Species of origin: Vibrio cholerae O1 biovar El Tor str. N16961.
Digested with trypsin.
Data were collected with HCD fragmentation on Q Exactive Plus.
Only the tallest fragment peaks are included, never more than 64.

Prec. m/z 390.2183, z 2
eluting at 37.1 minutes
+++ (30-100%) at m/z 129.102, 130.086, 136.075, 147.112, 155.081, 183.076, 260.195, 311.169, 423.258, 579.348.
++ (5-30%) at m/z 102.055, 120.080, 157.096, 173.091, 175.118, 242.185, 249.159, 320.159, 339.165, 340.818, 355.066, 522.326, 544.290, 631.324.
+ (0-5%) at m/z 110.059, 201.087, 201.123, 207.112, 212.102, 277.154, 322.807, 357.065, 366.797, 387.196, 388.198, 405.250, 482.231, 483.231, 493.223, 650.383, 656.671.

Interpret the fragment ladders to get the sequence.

The precursor at m/z 390.2183, charge 2+, has a neutral mass of 778.422 Da.

The y series is read from the C-terminus and starts from water plus a proton (19.018):
y1 147.112: +128.094 = K
y2 260.195: +113.083 = L/I
y3 423.258: +163.063 = Y
y4 522.326: +99.068 = V
y5 579.348: +57.022 = G
y6 650.383: +71.035 = A
What remains between the final y ion and the whole peptide (MH+)? 129.05 = E

The matched sequence, EAGVYLK, has a theoretical mass of 778.423 Da. The masses do not tell L from I, so that choice is not read from the ladders.

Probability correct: 0.99
Peaks accounted for:
- 147.112: y1
- 260.195: y2
- 423.258: y3
- 522.326: y4
- 579.348: y5
- 650.383: y6
- 201.087: b2
- 129.102: y1-H2O
- 130.086: y1-NH3
- 242.185: y2-H2O
- 405.250: y3-H2O
- 183.076: b2-H2O
- 339.165: b4-H2O
- 102.055: a1
- 173.091: a2
- 157.096: internal GV
- 249.159: internal YL-CO
- 277.154: internal YL
- 320.159: internal GVY
- 136.075: imm. Y